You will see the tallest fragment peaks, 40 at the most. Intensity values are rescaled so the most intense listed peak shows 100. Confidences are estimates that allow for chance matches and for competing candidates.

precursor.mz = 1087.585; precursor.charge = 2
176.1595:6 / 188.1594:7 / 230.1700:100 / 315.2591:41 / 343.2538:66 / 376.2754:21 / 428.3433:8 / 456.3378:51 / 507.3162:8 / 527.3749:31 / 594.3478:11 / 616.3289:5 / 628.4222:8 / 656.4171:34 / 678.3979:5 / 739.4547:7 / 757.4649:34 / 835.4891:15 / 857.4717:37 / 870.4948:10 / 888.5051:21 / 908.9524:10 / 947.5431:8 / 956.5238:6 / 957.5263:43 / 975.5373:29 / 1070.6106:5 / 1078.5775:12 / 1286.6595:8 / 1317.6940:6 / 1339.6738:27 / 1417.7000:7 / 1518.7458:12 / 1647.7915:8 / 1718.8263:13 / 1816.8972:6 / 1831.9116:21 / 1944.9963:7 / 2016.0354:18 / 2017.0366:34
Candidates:
  [TMT6plex]-ILAETMSINDQLSMK[TMT6plex] plus a sodium ion in place of a proton (+21.982 Da), site not determined, 90%
Observed mass: 2173.155 Da
What each peak is: y1+ = 376.2754, y2+ = 507.3162, y3+ = 594.3478, y5+ = 835.4891, y9+ = 1286.6595, y10+ = 1417.7000, y11+ = 1518.7458, y12+ = 1647.7915, y13+ = 1718.8263, y14+ = 1831.9116, b1+ = 343.2538, b2+ = 456.3378, b3+ = 527.3749, b4+ = 656.4171, b5+ = 757.4649, b6+ = 888.5051, b7+ = 975.5373, b10+ = 1339.6738, b5-H2O+ = 739.4547, b6-H2O+ = 870.4948, b7-H2O+ = 957.5263, b8-H2O+ = 1070.6106, a1+ = 315.2591, a2+ = 428.3433, a4+ = 628.4222, a7+ = 947.5431, p-H2O++ = 1078.5775, intact tag = 230.1700

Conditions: Species of origin: Haliotis discus hannai. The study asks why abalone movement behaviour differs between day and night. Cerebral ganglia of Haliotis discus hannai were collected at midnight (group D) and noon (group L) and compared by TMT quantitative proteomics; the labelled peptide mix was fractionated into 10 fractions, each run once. Sample details: run type: fraction series; material: cerebral ganglion; time of day: 00:00 (group D) and 12:00 (group L) mixed in TMT set. For digestion, trypsin was used. The mass spectrometer used was LTQ FT, with HCD as the fragmentation method.